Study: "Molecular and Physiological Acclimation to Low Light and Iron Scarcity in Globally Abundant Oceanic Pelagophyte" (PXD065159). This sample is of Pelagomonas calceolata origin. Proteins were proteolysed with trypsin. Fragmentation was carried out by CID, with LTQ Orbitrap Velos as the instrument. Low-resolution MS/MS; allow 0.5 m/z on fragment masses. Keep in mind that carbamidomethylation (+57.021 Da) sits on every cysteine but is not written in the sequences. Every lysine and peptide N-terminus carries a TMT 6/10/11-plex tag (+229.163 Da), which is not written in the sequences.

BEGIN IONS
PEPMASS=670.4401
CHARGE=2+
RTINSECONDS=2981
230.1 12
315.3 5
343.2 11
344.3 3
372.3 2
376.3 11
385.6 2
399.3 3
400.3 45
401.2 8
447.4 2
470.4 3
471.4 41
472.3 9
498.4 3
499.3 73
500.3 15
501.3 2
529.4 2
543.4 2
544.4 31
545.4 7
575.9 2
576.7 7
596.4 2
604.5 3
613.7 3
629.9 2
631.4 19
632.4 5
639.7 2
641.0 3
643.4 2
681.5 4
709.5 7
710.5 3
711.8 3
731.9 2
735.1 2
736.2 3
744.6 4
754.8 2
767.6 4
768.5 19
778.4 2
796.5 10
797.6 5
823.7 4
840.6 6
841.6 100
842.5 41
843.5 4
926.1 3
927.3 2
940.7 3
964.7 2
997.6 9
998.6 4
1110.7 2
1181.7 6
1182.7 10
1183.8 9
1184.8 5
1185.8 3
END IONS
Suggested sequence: LGVPLSPAK
Estimated confidence: 99%
Other candidates: none found
PTMs: only the fixed ones; Elemental formula: C57[13C]8H112N12[15N]2O15; Calculated mass: 1338.8641 Da; Matched intensity: 78%; Bonds covered: 8 of 8; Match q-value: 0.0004; Precursor neutral mass: 1338.866 Da; Order taken from the database: none
Ion assignments:
* 841.6 = y6
* 499.3 = b3
* 400.3 = b2
* 471.4 = a3
* 842.5 = y6 isotope
* 544.4 = y3
* 631.4 = y4
* 768.5 = a6
* 500.3 = b3 isotope
* 343.2 = b1
* 376.3 = y1
* 796.5 = b6
* 997.6 = y8
* 401.2 = b2 isotope
* 709.5 = b5
* 545.4 = y3 isotope
* 632.4 = y4 isotope
* 797.6 = b6 isotope
* 315.3 = a1
* 998.6 = y8 isotope
* 681.5 = a5
* 744.6 = y5
* 940.7 = y7
* 710.5 = b5 isotope
* 372.3 = a2
* 596.4 = b4
* 447.4 = y2
* 964.7 = b8